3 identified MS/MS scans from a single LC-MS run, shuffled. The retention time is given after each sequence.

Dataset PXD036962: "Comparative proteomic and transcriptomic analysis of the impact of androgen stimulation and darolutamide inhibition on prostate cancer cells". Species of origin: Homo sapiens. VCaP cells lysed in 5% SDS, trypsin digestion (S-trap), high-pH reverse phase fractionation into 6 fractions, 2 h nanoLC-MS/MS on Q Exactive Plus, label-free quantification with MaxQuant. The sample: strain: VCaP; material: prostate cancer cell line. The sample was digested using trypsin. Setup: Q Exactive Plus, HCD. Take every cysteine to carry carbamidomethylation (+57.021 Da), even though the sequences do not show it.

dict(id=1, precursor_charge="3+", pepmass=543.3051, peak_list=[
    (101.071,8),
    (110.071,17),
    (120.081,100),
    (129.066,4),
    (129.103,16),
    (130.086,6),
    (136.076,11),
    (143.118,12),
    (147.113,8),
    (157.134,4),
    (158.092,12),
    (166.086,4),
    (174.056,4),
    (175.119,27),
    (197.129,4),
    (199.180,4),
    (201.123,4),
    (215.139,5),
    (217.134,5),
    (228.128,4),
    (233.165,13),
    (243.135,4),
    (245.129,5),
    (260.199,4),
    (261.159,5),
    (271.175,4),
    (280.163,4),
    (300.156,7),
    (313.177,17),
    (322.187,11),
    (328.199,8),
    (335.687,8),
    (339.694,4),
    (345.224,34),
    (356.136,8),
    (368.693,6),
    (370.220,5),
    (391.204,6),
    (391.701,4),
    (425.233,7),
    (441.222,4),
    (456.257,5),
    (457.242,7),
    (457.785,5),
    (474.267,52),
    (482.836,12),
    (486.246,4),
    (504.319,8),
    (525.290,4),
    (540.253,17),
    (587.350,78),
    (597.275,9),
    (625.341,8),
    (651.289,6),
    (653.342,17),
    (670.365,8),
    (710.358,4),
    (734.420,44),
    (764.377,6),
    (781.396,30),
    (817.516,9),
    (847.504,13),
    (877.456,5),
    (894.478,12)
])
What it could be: {"ALHW[Dioxidation]LQLFLEGLR": "strong, 90%"}
Ions assigned:
| m/z | ion |
|---|---|
| 175.12 | y1 |
| 345.22 | y3 |
| 474.27 | y4 |
| 587.35 | y5 |
| 734.42 | y6 |
| 847.50 | y7 |
| 322.19 | b3 |
| 540.25 | b4 |
| 653.34 | b5 |
| 781.40 | b6 |
| 391.20 | b6++ |
| 894.48 | b7 |
| 158.09 | y1-NH3 |
| 271.18 | y2-NH3 |
| 328.20 | y3-NH3 |
| 456.26 | y4-H2O |
| 457.24 | y4-NH3 |
| 764.38 | b6-NH3 |
| 877.46 | b7-NH3 |
| 157.13 | a2 |
| 625.34 | a5 |
| 215.14 | int. LE-CO |
| 233.17 | int. LF-CO |
| 243.14 | int. LE |
| 261.16 | int. LF |
| 300.16 | int. LEG |
| 356.14 | int. HW[Dioxidation] |
| 597.28 | int. HW[Dioxidation]LQ |
| 101.07 | immonium Q |
| 110.07 | immonium H |
| 120.08 | immonium F |
Retention time: 93.0 min

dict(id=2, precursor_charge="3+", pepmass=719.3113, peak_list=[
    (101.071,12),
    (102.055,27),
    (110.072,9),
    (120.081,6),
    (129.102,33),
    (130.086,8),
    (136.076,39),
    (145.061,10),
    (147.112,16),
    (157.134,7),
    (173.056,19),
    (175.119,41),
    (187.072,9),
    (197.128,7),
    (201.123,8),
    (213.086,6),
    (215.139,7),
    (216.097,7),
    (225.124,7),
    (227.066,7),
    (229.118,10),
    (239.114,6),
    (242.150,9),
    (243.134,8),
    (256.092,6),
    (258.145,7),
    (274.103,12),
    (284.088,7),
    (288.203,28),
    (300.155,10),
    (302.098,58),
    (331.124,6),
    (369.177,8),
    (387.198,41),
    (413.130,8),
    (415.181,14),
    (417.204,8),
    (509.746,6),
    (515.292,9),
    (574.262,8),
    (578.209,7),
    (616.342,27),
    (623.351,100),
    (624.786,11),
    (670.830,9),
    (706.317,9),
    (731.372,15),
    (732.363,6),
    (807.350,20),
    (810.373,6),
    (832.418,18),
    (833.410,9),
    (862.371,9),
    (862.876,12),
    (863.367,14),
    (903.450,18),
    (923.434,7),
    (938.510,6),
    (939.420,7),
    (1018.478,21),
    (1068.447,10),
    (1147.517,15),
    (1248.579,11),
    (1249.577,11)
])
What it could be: {"N[Deamidated]GELQSDYTEDATDTKPDR": "very strong, 98%"}
Ions assigned:
| m/z | ion |
|---|---|
| 175.12 | y1 |
| 387.20 | y3 |
| 515.29 | y4 |
| 616.34 | y5 |
| 731.37 | y6 |
| 832.42 | y7 |
| 903.45 | y8 |
| 1018.48 | y9 |
| 509.75 | y9++ |
| 1147.52 | y10 |
| 574.26 | y10++ |
| 1248.58 | y11 |
| 624.79 | y11++ |
| 706.32 | y12++ |
| 807.35 | y14++ |
| 173.06 | b2 |
| 302.10 | b3 |
| 415.18 | b4 |
| 300.16 | y5-NH3++ |
| 862.37 | y15-H2O++ |
| 862.88 | y15-NH3++ |
| 284.09 | b3-H2O |
| 145.06 | a2 |
| 274.10 | a3 |
| 187.07 | int. GE |
| 213.09 | int. PD |
| 215.14 | int. EL-CO |
| 216.10 | int. QS |
| 225.12 | int. EL-H2O |
| 242.15 | int. LQ |
| 243.13 | int. EL |
| 331.12 | int. QSD |
| 101.07 | immonium Q |
| 102.06 | immonium E |
| 136.08 | immonium Y |
| 1249.58 | y11 iso1 |
Retention time: 40.4 min

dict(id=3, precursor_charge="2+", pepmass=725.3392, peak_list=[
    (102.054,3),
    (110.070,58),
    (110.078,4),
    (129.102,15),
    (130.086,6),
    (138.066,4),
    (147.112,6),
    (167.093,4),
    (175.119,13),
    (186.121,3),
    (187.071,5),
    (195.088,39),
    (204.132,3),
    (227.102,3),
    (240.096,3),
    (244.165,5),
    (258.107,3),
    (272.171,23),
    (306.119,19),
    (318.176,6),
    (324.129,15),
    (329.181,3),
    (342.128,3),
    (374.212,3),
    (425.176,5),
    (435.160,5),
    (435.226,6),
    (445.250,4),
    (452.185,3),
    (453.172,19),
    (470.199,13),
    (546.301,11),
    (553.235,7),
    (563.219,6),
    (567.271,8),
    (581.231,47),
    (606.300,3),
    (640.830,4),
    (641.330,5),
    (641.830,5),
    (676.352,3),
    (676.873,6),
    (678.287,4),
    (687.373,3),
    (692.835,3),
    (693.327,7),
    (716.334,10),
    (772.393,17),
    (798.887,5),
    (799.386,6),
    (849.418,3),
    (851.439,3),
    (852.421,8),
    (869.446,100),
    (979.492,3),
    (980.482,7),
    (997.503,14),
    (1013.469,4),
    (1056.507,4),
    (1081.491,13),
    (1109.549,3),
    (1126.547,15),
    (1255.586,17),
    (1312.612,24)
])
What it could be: {"HGEEQPPETAAQR": "very strong, 99%"}
Ions assigned:
| m/z | ion |
|---|---|
| 175.12 | y1 |
| 374.21 | y3 |
| 445.25 | y4 |
| 546.30 | y5 |
| 772.39 | y7 |
| 869.45 | y8 |
| 435.23 | y8++ |
| 997.50 | y9 |
| 1126.55 | y10 |
| 1255.59 | y11 |
| 1312.61 | y12 |
| 195.09 | b2 |
| 324.13 | b3 |
| 453.17 | b4 |
| 581.23 | b5 |
| 678.29 | b6 |
| 851.44 | y8-H2O |
| 852.42 | y8-NH3 |
| 979.49 | y9-H2O |
| 980.48 | y9-NH3 |
| 306.12 | b3-H2O |
| 435.16 | b4-H2O |
| 563.22 | b5-H2O |
| 167.09 | a2 |
| 425.18 | a4 |
| 553.24 | a5 |
| 716.33 | precursor-H2O++ |
| 187.07 | int. GE |
| 227.10 | int. PE |
| 240.10 | int. EQ-H2O |
| 258.11 | int. EQ |
| 102.05 | immonium E |
| 110.07 | immonium H |
Retention time: 19.6 min